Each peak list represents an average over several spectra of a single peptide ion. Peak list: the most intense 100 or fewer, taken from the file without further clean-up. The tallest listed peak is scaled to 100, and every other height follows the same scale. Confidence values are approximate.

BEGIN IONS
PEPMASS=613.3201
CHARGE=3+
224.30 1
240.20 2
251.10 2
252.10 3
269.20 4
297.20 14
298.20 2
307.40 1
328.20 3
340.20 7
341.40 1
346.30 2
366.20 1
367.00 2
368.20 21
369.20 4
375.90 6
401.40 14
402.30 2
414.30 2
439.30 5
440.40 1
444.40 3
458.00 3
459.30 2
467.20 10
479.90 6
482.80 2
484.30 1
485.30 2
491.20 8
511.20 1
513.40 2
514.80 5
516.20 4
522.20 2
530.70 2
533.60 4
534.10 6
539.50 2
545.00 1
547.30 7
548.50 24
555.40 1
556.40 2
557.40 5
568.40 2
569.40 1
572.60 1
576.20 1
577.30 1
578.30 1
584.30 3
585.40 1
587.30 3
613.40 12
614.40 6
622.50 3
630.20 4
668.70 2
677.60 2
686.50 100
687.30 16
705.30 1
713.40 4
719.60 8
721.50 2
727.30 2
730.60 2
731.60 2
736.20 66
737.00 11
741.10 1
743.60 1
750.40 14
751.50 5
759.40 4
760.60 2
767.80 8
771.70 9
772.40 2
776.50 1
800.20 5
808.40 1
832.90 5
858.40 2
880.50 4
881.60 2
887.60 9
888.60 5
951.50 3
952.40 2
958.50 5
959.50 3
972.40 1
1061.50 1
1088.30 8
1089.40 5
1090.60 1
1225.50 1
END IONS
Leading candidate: Q(pyro)GAGAVYLHAHHPDILR (very strong, 99%)
Elemental formula: C83H124N26O22
Matched intensity: 59%
Organism: Escherichia coli
Matched peaks: b_3 240.20, b_4 297.20, b_5 368.20, b_5 iso1 369.20, y_3 401.40, y_3 iso1 402.30, b_6 467.20, y_4 516.20, y_9++ 548.50, b_7 630.20, y_11++ 686.50, b_14++ 719.60, y_12++ 736.20, y_6 750.40, y_6 iso1 751.50, y_13++ 771.70, y_14++ 800.20, b_9 880.50, b_9 iso1 881.60, y_7 887.60, y_7 iso1 888.60, b_10 951.50, b_10 iso1 952.40, y_8 958.50, y_8 iso1 959.50

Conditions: This one is from Escherichia coli. Frag. method: CID. Fragment tolerance: 0.5 m/z.